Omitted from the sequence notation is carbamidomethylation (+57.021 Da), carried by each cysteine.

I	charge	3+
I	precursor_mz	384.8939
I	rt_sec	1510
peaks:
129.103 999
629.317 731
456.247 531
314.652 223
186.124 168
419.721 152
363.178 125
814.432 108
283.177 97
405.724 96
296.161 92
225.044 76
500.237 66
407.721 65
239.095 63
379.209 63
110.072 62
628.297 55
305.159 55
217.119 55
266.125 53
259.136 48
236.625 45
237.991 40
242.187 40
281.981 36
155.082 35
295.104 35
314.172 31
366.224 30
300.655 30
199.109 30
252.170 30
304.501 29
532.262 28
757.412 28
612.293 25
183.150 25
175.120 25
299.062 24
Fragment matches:
m/z 629.317: y5
m/z 456.247: y8^2
m/z 814.432: y7
m/z 283.177: int(KPG)
m/z 407.721: y7^2
m/z 379.209: y6^2
m/z 242.187: b2
m/z 304.501: y8^3
m/z 532.262: y4
m/z 757.412: y6
m/z 612.293: y5-NH3
m/z 175.120: y1
Candidate: LKPGKPNGWR
Conf.: 99%
Not ruled out: none
Modifications: none; Chemical formula: C53H85N17O12; Error: +3.0 ppm; Explained intensity: 39%; Bond coverage: 6 of 9; Protein: ADP-ribosylhydrolase ARH1 (ADPRH, P54922); Protein positions: 110-119; Organism: Homo sapiens; Precursor neutral mass: 1151.660 Da; Order taken from the database: L1-K2, N7-W9

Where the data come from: This sample is of Homo sapiens origin. Fragmentation was carried out by HCD.